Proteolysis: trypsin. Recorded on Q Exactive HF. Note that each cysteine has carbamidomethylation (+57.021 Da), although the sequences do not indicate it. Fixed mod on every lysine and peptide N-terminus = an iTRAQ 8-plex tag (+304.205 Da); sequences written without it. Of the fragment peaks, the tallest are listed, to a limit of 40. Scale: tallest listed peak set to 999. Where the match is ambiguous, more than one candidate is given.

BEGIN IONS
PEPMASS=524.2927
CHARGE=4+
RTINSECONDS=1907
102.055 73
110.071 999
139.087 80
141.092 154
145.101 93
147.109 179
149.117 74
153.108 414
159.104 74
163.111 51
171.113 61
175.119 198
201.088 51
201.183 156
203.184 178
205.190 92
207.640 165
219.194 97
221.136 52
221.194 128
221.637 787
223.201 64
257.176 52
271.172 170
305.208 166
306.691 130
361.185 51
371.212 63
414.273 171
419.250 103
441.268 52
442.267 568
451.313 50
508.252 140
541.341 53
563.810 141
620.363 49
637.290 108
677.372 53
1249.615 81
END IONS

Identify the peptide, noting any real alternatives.
HVAENLGKEFGER
Chance of being right: 99%

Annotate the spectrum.
y1 175.119, y3 361.185, y4 508.252, y5 637.290, y7^2 563.810, y8^2 620.363, y9^2 677.372, b1 442.267, b1^2 221.637, b2 541.341, b2^2 271.172, b3^2 306.691, b4^2 371.212, a1 414.273, int. VA 171.113, int. AE 201.088, E immonium 102.055, H immonium 110.071

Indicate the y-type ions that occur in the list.
y1, y3, y4, y5, y7, y8 and y9.

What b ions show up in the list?
b1, b2, b3 and b4.

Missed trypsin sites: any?
Missed after K8; count 1.